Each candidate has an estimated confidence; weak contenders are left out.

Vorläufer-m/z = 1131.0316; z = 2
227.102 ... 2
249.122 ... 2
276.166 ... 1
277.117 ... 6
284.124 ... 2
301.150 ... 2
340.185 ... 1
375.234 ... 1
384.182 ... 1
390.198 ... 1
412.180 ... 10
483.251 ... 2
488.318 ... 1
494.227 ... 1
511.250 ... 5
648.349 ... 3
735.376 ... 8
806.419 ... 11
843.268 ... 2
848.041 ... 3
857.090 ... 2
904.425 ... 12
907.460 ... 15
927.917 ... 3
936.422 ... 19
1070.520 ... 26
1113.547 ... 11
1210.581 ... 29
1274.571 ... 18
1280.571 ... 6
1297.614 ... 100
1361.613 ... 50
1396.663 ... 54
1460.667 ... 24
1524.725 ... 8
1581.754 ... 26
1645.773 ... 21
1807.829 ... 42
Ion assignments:
  1297.614 y12-CH4SO
  1361.613 y12
  1210.581 y11-CH4SO
  1581.754 y15-CH4SO
  1070.520 y9
  1460.667 y13
  1645.773 y15
  936.422 y17 2+
  1274.571 y11
  907.460 y8
  806.419 y7
  412.180 int. PEGQ
  735.376 y6
  277.117 b2
  511.250 int. PEGQV
  648.349 y5
  927.917 y17-NH3 2+
  284.124 int. PEG
  249.122 a2
  488.318 y4
  276.166 y2
  340.185 int. ELP
  375.234 y3
  390.198 b3
Interpretation: FELPEGQVSGM(ox)YTASC(cam)LVTR
Confidence: 0.99
PTMs: oxidation on M11 and carbamidomethylation on C16 | Chemical formula: C97H153N25O33S2 | Calculated monoisotopic mass: 2260.0504 Da | Precursor error: -0.8 ppm | Bonds covered: 14 of 19 | Protein match: NADH-cytochrome b5 reductase (PPAR00522_LOCUS2090, A0A7S0ULK4) | Neutral mass: 2260.049 Da | Residues whose order the peaks leave open: F1-E2, P4-E5, G6-Q7, G10-M11, T19-R20

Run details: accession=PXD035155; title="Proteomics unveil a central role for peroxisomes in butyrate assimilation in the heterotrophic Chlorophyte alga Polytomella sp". The sample material stems from Polytomella sp. SAG 198.80. The sample: strain: SAG 198.80; material: cells; medium: HBP medium with butyrate (1 gC/L); time: exponential growth phase. Proteins were subjected to digestion with trypsin. The data come from Q Exactive HF.